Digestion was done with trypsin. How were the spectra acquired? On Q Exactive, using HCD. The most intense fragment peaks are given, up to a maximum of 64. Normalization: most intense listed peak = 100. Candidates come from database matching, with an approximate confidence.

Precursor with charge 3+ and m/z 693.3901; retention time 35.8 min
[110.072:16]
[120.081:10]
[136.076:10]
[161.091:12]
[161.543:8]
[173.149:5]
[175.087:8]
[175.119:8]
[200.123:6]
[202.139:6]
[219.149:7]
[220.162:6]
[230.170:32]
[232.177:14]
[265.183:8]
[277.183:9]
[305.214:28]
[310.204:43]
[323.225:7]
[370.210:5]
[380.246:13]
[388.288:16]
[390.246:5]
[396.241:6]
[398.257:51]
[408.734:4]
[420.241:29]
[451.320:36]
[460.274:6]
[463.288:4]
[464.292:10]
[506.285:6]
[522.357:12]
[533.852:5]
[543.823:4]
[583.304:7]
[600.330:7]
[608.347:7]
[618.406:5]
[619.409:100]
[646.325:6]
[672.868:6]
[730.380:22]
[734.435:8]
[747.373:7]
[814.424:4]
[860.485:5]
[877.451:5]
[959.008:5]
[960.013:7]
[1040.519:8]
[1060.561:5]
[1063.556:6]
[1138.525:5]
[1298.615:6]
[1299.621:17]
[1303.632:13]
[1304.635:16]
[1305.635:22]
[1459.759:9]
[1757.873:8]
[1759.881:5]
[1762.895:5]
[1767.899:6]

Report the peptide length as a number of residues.
Residue count: 10.

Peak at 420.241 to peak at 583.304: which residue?
Taking the difference yields 163.063, in agreement with tyrosine (Y), residue mass 163.063.

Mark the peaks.
136.076 Imm-Y, 305.214 cleaved tag, 310.204 y3++, 420.241 b1, 451.320 y1, 522.357 y2, 543.823 b4++, 583.304 b2, 608.347 b5++, 619.409 y3, 672.868 b6++, 730.380 b7++, 734.435 y4, 814.424 b9++, 1063.556 y7, 1459.759 b7

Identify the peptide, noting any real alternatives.
- [+304.2071]-DYK[+304.2071]AEEDPAK[+304.2071] - 99%

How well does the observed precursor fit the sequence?
The expected m/z is 693.3911, making the error -1.4 ppm.

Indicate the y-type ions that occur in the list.
y1, y2, y3, y4 and y7.